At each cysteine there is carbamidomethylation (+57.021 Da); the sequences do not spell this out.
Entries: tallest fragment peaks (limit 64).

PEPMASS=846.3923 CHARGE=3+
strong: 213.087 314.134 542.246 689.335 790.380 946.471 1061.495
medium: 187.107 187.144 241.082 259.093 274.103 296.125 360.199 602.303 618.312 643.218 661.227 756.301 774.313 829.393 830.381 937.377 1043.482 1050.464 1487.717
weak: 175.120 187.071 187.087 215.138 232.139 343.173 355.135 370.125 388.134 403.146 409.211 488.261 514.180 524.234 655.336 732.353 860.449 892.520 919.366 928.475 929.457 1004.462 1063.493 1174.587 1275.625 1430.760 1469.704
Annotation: nothing assigned
Putative peptide: no reliable match
Measured neutral mass: 2536.155 Da

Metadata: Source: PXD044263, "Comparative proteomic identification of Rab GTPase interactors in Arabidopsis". The sample material stems from Arabidopsis thaliana. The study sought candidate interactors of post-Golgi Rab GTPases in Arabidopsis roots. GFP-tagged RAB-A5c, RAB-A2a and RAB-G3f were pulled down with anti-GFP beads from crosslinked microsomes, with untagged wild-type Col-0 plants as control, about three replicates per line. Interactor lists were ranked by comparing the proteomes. Liquid-grown seedling roots treated with NAA; DTSSP crosslinking, microsome solubilisation in CHAPS, anti-GFP magnetic bead co-IP; short SDS-PAGE, in-gel trypsin digestion; C18 nanoLC 60 min gradient, Q Exactive HF, top-12 HCD. Recorded for this sample: strain: Col-0; material: roots; treatment: naphthyl acetic acid; dose: 5 µM; time: 3 days after treatment (17 days growth); medium: 0.3x Murashige and Skoog, 1% sucrose, liquid; extract: anti-GFP co-immunoprecipitation of crosslinked microsomes. Enzyme used for proteolysis: trypsin.